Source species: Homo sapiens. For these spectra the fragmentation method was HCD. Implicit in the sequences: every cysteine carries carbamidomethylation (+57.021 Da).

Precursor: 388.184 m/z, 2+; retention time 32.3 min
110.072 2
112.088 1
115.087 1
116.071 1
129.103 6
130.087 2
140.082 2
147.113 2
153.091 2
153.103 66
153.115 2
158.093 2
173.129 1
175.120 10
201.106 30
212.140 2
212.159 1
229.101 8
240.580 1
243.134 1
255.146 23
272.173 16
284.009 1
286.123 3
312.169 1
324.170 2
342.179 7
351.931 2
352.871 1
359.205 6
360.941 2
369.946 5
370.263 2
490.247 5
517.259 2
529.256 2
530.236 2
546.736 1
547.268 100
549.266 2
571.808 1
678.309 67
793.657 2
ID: PMGMSPR
How sure: very high, 99%
Modified residues: none
Formula: C31H54N10O9S2
Calculated monoisotopic mass: 774.3517 Da
Protein match: Chaperone Ric-8A (RIC8A, Q9NPQ8)
Order not fixed by the main ion series: none
What each peak is: 175.120 is y1, 272.173 is y2, 359.205 is y3, 490.247 is y4, 547.268 is y5, 678.309 is y6, 229.101 is b2, 286.123 is b3, 158.093 is y1-NH3, 255.146 is y2-NH3, 342.179 is y3-NH3, 529.256 is y5-H2O, 530.236 is y5-NH3, 201.106 is a2, 112.088 is immonium R-NH3